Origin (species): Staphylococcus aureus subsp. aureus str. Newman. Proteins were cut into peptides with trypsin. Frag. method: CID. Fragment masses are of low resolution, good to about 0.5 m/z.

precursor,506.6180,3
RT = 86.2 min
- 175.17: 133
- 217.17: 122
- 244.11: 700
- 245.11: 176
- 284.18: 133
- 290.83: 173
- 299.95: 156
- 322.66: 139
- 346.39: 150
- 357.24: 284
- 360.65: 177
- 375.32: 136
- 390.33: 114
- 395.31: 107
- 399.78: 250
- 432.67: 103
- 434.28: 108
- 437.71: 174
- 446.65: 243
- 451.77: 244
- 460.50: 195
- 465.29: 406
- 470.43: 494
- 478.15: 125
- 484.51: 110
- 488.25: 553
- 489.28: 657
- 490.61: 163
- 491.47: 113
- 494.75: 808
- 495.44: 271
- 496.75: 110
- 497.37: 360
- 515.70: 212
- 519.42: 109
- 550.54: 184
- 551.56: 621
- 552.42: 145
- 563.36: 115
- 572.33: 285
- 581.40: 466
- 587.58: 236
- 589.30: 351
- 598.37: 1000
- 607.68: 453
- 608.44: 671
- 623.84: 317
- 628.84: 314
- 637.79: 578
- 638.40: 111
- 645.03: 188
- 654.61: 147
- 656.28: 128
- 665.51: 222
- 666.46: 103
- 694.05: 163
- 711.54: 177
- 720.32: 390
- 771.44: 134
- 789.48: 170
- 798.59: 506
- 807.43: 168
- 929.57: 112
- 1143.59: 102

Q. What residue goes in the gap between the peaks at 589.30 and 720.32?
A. The spacing comes out at 131.02. That corresponds to methionine (M), residue mass 131.04.

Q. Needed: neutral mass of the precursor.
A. Neutral mass = 3 × (m/z − 1.00728) = 1516.832 Da.

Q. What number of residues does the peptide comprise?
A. Peptide length = 13 residues.

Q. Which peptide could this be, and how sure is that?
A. MKDTLMSIQIIPK
Reliability: high

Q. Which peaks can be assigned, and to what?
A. 244.11 (y2), 357.24 (y3), 470.43 (y4), 598.37 (y5), 711.54 (y6), 798.59 (y7), 399.78 (y7++), 929.57 (y8), 465.29 (y8++), 694.05 (y12++), 589.30 (b5), 720.32 (b6), 360.65 (b6++), 807.43 (b7), 581.40 (b10++), 637.79 (b11++), 563.36 (y10-H2O++), 395.31 (b7-H2O++), 451.77 (b8-H2O++), 628.84 (b11-H2O++), 1143.59 (y10 or b10-H2O)